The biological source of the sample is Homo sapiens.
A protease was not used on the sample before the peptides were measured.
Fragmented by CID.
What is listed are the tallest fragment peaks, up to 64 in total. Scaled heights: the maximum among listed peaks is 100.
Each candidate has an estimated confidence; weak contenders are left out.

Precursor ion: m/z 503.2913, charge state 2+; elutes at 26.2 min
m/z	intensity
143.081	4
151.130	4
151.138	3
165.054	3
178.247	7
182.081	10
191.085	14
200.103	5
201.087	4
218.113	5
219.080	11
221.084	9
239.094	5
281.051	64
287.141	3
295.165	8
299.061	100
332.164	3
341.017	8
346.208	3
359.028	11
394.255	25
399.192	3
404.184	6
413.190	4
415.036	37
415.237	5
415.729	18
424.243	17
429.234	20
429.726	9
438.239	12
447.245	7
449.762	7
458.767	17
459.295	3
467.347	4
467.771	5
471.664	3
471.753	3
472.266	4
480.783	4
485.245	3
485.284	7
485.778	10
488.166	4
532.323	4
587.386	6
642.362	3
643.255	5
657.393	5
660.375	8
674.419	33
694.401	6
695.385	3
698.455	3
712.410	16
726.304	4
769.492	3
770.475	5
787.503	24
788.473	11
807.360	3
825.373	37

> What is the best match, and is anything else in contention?
SMISKLKQA
Chance of being right: 0.99
Competing matches: none

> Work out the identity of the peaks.
a2 191.09, y2-H2O 200.10, y2-NH3 201.09, y2 218.11, b2 219.08, b3 332.16, y3 346.21, y7^2+ 394.26, b8-H2O^2+ 449.76, b8^2+ 458.77, y4 459.30, y5 587.39, b6-H2O 642.36, y6-NH3 657.39, b6 660.38, y6 674.42, y7-H2O 769.49, y7-NH3 770.48, y7 787.50, b7 788.47

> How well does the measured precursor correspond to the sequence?
Calculation gives m/z 503.2917, hence an error of -0.8 ppm.

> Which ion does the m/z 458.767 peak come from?
m/z 458.767, ion b8^2+, the first 8 residues (SMISKLKQ), charge 2+.

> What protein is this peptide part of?
Cullin-1 (CUL1, Q13616), residues 487 to 495.

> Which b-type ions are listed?
b2, b3, b6, b7 and b8.